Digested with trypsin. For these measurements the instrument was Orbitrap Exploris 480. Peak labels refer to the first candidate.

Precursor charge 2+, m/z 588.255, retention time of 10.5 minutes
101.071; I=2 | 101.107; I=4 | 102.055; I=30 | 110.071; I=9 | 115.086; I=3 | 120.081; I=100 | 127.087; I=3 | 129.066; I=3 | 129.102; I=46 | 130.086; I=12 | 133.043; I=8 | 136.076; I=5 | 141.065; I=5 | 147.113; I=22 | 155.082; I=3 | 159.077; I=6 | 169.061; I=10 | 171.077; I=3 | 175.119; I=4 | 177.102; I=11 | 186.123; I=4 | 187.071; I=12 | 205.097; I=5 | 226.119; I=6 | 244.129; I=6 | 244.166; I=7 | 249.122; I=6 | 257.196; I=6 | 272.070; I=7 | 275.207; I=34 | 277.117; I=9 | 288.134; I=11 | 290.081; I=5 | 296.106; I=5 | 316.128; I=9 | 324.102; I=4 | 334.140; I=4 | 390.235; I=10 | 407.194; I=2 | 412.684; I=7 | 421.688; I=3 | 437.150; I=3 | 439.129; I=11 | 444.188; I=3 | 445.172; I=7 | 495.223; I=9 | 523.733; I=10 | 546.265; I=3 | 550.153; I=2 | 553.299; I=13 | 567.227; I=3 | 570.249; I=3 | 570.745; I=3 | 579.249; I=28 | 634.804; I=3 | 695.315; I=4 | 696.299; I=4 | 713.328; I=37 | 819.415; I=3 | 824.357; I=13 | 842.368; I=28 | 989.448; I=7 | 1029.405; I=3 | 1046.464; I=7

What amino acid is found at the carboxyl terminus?
Lysine (K).

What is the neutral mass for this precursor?
By the relation M = (m/z − 1.00728) × 2, M is 1174.495 Da.

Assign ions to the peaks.
147.113 y(1) +K; 275.207 y(2) +K; 390.235 y(3) +D; 553.299 y(4) +Y; 713.328 y(5) +C(+57.02); 842.368 y(6) +E; 421.688 y(6)^2; 989.448 y(7) +F; 495.223 y(7)^2; 1046.464 y(8) +G; 523.733 y(8)^2; 187.071 b(2) +EG; 334.140 b(3) +F; 1029.405 b(8); 129.102 y(1)-H2O; 130.086 y(1)-NH3; 257.196 y(2)-H2O; 695.315 y(5)-H2O; 696.299 y(5)-NH3; 824.357 y(6)-H2O; 412.684 y(6)-H2O^2; 169.061 b(2)-H2O; 316.128 b(3)-H2O; 445.172 b(4)-H2O; 102.055 a(1); 159.077 a(2); 579.249 p-H2O^2; 177.102 int. GF-CO; 205.097 int. GF; 244.129 int. DK; 249.122 int. FE-CO; 272.070 int. EC(+57.02)-H2O; 277.117 int. FE; 290.081 int. EC(+57.02); 296.106 int. C(+57.02)Y-CO; 324.102 int. C(+57.02)Y; 407.194 int. YDK; 437.150 int. FEC(+57.02); 439.129 int. C(+57.02)YD; 567.227 int. C(+57.02)YDK; 101.107 immonium K; 120.081 immonium F; 133.043 immonium C(cam); 136.076 immonium Y

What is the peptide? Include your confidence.
EGFEC(+57.02)YDKK
Certainty: firm, 99%
Other possibilities: n/a

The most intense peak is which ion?
The ion at m/z 120.081 is immonium F, corresponding to the immonium ion of phenylalanine.